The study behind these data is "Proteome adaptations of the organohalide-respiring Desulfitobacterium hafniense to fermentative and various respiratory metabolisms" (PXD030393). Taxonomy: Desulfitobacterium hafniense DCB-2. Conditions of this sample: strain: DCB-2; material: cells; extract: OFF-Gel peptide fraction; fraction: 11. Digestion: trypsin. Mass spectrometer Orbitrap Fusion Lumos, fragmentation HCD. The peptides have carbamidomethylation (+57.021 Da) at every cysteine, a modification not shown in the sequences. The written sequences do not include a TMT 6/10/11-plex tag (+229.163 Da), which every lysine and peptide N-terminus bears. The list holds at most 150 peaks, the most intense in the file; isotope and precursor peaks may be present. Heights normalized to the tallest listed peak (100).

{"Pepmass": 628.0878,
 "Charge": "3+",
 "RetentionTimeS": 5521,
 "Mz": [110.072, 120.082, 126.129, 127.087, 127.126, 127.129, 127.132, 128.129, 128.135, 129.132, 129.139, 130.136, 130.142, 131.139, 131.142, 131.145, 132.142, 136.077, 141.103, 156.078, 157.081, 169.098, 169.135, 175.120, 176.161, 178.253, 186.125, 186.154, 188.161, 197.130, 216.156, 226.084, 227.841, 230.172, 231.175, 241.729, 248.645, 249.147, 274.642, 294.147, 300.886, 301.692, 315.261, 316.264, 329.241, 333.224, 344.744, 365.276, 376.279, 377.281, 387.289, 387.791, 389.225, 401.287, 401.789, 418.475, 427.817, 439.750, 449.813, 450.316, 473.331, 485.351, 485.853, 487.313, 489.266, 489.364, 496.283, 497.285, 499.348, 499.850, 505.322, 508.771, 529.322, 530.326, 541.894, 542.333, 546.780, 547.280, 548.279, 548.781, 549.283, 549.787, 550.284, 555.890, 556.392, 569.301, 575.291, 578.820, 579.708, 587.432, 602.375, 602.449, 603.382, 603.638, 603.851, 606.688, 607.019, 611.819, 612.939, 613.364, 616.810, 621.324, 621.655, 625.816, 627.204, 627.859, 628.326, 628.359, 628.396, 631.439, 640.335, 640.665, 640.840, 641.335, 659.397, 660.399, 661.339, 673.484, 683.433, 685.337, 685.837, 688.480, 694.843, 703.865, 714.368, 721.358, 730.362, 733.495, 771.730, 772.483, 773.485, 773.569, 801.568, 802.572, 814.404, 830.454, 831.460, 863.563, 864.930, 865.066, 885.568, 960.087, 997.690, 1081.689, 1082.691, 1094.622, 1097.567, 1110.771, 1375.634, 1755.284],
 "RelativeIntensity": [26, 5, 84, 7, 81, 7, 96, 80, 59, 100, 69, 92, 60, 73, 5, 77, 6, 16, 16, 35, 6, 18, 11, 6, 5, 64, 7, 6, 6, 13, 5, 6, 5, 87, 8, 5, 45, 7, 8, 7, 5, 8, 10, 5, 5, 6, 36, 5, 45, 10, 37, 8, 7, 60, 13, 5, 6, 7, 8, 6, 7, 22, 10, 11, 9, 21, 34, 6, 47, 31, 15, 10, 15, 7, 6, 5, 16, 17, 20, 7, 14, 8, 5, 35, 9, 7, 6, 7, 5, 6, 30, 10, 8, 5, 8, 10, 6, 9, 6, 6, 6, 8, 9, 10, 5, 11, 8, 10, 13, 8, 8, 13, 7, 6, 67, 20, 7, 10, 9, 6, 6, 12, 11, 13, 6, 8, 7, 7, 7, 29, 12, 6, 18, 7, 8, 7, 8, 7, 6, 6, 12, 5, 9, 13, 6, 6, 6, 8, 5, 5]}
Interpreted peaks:
* 376.279 = y1
* 505.322 = y2
* 602.375 = y3
* 301.692 = y3 2+
* 659.397 = y4
* 772.483 = y5
* 885.568 = y6
* 1081.689 = y8
* 587.432 = b1
* 688.480 = b2
* 344.744 = b2 2+
* 801.568 = b3
* 401.287 = b3 2+
* 449.813 = b4 2+
* 997.690 = b5
* 499.348 = b5 2+
* 1110.771 = b6
* 555.890 = b6 2+
* 487.313 = y2-H2O
* 773.569 = a3
* 230.172 = whole tag
* 126.129 = tag reporter
* 127.126 = tag reporter
* 127.129 = tag reporter
* 127.132 = tag reporter
* 128.129 = tag reporter
* 128.135 = tag reporter
* 129.132 = tag reporter
* 129.139 = tag reporter
* 130.136 = tag reporter
* 130.142 = tag reporter
* 131.139 = tag reporter
* 131.142 = tag reporter
* 131.145 = tag reporter
* 132.142 = tag reporter isotope
* 231.175 = whole tag isotope
* 377.281 = y1 isotope
* 401.789 = b3 2+ isotope
* 450.316 = b4 2+ isotope
* 499.850 = b5 2+ isotope
* 556.392 = b6 2+ isotope
* 603.382 = y3 isotope
* 660.399 = y4 isotope
* 773.485 = y5 isotope
* 802.572 = b3 isotope
* 1082.691 = y8 isotope
Best candidate: KTIPVLLGPEK - 99%
PTMs: only the fixed ones | Chemical formula: C80[13C]12H159N16[15N]3O21 | Precursor error: +7.7 ppm | Explained intensity: 60% | Measured neutral mass: 1881.242 Da